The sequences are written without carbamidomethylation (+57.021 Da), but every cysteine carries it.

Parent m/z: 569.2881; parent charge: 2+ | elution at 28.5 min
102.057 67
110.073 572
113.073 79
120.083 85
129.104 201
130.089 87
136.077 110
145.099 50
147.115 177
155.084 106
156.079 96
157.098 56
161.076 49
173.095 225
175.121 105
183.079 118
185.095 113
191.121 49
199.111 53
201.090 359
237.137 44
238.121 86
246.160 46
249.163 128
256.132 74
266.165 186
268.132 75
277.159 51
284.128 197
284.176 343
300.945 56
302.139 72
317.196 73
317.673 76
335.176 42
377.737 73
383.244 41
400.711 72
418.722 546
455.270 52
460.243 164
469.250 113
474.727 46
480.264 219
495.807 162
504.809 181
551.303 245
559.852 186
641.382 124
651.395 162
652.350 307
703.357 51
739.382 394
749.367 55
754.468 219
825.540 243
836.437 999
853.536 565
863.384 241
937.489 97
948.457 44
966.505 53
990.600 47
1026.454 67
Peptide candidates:
* EATPSTAYAAR	almost certain
Modifications: none
Mass error: +13.6 ppm
Matched intensity: 47%
Cleavages seen: 9 of 10
Source protein: Prephenate dehydratase (pheA, A0AAW9K2I3)
Protein positions: 126-136
Organism: Carnobacterium maltaromaticum
Precursor neutral mass: 1136.562 Da
Residues whose order the peaks leave open: E1-A2
Peak annotations: a1 (102.06), Y immonium (136.08), internal PS-CO (157.10), a2 (173.10), y1 (175.12), b2-H2O (183.08), internal PS (185.10), internal TP (199.11), b2 (201.09), y2 (246.16), b3-H2O (284.13), b3 (302.14), y3 (317.20), y6-H2O²⁺ (317.67), y8²⁺ (418.72), y9-H2O²⁺ (460.24), y9²⁺ (469.25), y4 (480.26), y5 (551.30), y6 (652.35), y7 (739.38), y8 (836.44), y9 (937.49)

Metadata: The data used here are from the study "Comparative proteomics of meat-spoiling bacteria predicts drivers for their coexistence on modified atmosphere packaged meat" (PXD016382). Sample conditions: material: bacterial cells; medium: meat simulation medium; time: exponential growth phase. The proteins underwent trypsin digestion. Setup: Q Exactive HF-X, HCD.